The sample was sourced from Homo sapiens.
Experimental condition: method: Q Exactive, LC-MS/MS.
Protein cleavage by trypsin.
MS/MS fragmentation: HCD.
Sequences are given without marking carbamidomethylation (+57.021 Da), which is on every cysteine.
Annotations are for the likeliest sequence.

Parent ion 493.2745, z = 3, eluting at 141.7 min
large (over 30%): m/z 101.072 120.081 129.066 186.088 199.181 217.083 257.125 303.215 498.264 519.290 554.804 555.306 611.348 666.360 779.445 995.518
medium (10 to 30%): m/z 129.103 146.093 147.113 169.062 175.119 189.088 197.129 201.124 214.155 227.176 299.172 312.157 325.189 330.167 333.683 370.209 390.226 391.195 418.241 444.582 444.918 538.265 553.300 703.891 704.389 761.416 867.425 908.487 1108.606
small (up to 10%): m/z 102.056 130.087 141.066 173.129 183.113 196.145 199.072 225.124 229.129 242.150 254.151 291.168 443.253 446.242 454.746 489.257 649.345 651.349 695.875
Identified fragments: 147.11 y1, 303.22 y2, 418.24 y3, 519.29 y4, 666.36 y5, 333.68 y5++, 779.45 y6, 390.23 y6++, 908.49 y7, 454.75 y7++, 995.52 y8, 498.26 y8++, 1108.61 y9, 554.80 y9++, 611.35 y10++, 703.89 y12++, 129.07 b2, 257.13 b3, 370.21 b4, 129.10 y1-H2O, 130.09 y1-NH3, 489.26 y8-H2O++, 553.30 b6-NH3, 101.07 a2, 229.13 a3, 173.13 int(LS-CO), 183.11 int(LS-H2O), 186.09 int(GQ), 189.09 int(SE-CO), 199.07 int(SE-H2O), 199.18 int(LL-CO), 201.12 int(LS), 214.16 int(QL-CO), 217.08 int(SE), 227.18 int(LL), 242.15 int(QL), 299.17 int(GQL), 312.16 int(LSE-H2O), 330.17 int(LSE), 443.25 int(LLSE), 102.06 imm E, 120.08 imm F, 555.31 y9++ 13C, 704.39 y12++ 13C
Putative IDs:
1. AGQLLSELFTN[+0.9840]RK [90%]
2. AGQLISELFTN[+0.9840]RK [10%]
Mass alone cannot separate the I and L versions.
Modifications: deamidation on N11 | Chemical formula: C65H108N18O21 | Calculated monoisotopic mass: 1476.7936 Da | Explained intensity: 85% | Measured neutral mass: 1476.802 Da | Residues whose order the peaks leave open: none